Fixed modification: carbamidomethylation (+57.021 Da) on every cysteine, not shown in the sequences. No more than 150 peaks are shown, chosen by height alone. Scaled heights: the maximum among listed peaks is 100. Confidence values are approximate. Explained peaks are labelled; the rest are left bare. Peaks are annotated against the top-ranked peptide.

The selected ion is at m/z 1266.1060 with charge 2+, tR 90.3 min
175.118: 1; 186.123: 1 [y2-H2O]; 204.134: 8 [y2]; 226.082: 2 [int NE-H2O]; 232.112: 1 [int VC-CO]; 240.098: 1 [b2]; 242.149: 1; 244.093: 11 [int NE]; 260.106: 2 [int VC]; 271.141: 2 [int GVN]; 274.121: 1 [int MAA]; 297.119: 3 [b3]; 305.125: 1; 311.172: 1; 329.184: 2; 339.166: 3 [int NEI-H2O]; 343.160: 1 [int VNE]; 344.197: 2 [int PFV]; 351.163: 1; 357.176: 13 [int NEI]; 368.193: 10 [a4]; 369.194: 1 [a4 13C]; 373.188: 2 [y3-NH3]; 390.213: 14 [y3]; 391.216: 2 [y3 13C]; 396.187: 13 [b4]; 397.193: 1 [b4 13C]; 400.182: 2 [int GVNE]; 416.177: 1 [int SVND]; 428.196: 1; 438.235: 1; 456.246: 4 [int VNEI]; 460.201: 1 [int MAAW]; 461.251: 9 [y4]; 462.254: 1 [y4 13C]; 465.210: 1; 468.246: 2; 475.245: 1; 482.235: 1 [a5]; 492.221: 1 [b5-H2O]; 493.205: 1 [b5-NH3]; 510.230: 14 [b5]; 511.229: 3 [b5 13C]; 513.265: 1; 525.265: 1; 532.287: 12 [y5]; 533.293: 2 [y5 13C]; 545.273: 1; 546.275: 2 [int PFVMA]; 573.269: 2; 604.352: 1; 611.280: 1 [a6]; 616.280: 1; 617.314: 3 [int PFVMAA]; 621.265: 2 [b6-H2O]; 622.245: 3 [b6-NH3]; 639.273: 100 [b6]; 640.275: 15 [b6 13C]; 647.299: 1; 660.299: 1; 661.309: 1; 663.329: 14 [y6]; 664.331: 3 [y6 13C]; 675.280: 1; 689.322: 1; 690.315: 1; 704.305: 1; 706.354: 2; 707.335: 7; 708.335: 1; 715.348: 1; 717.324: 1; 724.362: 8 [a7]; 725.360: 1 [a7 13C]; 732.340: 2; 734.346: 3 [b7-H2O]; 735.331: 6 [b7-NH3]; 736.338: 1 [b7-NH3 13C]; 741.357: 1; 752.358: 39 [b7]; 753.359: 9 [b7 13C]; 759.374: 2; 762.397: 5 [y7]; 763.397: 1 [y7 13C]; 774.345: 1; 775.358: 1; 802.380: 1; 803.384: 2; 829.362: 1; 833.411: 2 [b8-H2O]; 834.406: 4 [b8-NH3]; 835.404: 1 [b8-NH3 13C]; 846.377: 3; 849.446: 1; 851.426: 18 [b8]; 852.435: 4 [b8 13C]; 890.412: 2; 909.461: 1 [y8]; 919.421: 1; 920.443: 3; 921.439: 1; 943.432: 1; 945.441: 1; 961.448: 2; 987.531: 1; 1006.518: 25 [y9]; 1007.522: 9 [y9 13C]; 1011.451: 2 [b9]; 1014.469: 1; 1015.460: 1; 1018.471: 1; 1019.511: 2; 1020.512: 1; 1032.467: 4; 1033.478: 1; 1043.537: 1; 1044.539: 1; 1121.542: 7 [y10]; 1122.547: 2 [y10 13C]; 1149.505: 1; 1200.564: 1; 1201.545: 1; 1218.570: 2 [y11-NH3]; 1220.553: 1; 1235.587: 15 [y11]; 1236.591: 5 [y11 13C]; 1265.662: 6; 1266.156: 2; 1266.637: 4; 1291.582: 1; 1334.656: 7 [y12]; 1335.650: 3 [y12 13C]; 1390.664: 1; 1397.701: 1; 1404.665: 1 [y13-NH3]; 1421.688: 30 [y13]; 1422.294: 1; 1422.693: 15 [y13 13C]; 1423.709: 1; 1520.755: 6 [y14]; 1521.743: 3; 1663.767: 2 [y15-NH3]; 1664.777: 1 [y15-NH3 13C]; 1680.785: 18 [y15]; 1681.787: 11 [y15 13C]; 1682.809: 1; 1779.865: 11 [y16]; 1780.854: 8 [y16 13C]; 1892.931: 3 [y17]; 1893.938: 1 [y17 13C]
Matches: {"[Gln->pyro-Glu]-QQGVNEIVCVSVNDPFVMAAWGK": "99%"}
Elemental formula: C112H171N29O34S2
Error: -0.4 ppm
Bonds covered: 20 of 22
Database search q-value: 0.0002
Protein match: Peroxiredoxin-5 (PSYICH_LOCUS14510, A0A9P0D5G5)
Precursor neutral mass: 2530.197 Da

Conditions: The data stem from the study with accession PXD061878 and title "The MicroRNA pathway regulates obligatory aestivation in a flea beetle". In terms of species, the sample is from Psylliodes chrysocephalus. Conditions of this sample: material: whole body, adult females (pool of 4). Proteins were cut into peptides with trypsin. These are HCD spectra acquired on Q Exactive.